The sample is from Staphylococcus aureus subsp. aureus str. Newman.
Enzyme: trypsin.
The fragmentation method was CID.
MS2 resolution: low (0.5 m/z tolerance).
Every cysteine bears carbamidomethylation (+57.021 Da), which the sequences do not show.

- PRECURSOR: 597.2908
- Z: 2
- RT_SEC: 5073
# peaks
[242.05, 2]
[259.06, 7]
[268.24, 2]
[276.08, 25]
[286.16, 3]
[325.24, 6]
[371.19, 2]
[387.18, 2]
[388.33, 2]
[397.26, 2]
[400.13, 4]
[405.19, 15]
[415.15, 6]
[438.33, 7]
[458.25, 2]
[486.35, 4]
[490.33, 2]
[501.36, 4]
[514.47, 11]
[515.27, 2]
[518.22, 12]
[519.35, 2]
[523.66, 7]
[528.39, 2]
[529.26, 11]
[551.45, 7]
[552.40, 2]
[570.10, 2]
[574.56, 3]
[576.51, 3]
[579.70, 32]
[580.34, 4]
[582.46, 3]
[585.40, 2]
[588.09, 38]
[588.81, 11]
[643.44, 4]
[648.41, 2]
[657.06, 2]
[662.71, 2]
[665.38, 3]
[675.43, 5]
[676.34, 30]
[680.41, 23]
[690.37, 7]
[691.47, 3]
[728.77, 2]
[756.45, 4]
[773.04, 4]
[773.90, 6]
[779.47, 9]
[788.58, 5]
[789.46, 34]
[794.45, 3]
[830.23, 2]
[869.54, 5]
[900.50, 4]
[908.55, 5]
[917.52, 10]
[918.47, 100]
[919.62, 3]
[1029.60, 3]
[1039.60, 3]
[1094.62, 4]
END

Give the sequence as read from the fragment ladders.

The precursor's neutral mass is 1192.567 Da, given m/z 597.2908 and charge 2+.

From a start of water plus a proton (19.018), the y ions read from the C-terminal end:
y? 286.16: +267.14 = an open gap
y? 400.13: +113.97 = N
y? 529.26: +129.13 = E
y? 676.34: +147.08 = F
y? 789.46: +113.12 = L/I
y? 918.47: +129.01 = E
Remaining mass between the last y ion and MH+: 275.10 = a gap that could be C(+57.02) + D, or F + K/Q, or K/Q + M(+15.99)

Starting from a proton (1.007), the b series reads from the N-terminus:
b2 276.08: +275.07 = a gap that could be C(+57.02) + D, or F + K/Q, or K/Q + M(+15.99)
b3 405.19: +129.11 = E
b4 518.22: +113.03 = L/I
b5 665.38: +147.16 = F
b6 794.45: +129.07 = E
b7 908.55: +114.10 = N
b8 1039.60: +131.05 = M
Whole peptide (MH+, less water) minus the last b ion: 135.96 = an open gap

These singly charged ions give only part of the sequence: [gap 275.07]ELFENM[gap 135.96]. Read L as L or I.

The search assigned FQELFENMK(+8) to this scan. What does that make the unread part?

275.07 Da is FQ, whose residues add up to 275.127.
135.96 Da is K(+8), whose residues add up to 136.109.
Whole peptide: calculated 1192.568 Da, measured 1192.567.

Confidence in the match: near certain, 99%
Peak annotations: 286.16 y2 +MK(+8) | 400.13 y3 +N | 529.26 y4 +E | 676.34 y5 +F | 789.46 y6 +L | 918.47 y7 +E | 276.08 b2 +FQ | 405.19 b3 +E | 518.22 b4 +L | 665.38 b5 +F | 794.45 b6 +E | 908.55 b7 +N | 1039.60 b8 +M | 268.24 y2-18 | 900.50 y7-18 | 259.06 b2-17 | 387.18 b3-18 | 490.33 a4 | 588.09 precursor-18^2+ | 519.35 b4 M+1 | 919.62 y7 M+1